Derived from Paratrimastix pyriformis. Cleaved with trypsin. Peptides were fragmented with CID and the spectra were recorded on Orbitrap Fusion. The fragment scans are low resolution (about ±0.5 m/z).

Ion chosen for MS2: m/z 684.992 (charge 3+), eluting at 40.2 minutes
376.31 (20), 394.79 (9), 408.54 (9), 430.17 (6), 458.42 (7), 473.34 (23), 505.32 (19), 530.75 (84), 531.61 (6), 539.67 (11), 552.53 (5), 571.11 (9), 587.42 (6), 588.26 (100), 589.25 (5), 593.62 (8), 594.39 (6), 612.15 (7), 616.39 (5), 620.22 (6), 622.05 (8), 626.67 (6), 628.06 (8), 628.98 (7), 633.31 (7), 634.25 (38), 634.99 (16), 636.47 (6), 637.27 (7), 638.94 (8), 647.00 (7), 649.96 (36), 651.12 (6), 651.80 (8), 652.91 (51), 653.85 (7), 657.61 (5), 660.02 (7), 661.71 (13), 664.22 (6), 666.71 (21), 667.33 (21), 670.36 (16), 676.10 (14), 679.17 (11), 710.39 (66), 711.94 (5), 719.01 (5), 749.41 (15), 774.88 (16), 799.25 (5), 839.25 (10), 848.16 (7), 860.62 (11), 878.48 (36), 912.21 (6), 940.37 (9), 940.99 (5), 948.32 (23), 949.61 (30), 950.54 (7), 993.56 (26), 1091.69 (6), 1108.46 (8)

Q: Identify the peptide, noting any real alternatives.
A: [TMT6plex]-ARTEEEDDEDEEK[TMT6plex]
Certainty: very high

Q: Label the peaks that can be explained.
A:
376.31 → y1+
505.32 → y2+
634.25 → y3+
749.41 → y4+
878.48 → y5+
993.56 → y6+
1108.46 → y7+
473.34 → b6++
530.75 → b7++
588.26 → b8++
652.91 → b9++
710.39 → b10++
774.88 → b11++
839.25 → b12++
616.39 → y3-H2O+
670.36 → b4-NH3+
679.17 → p-H2O+++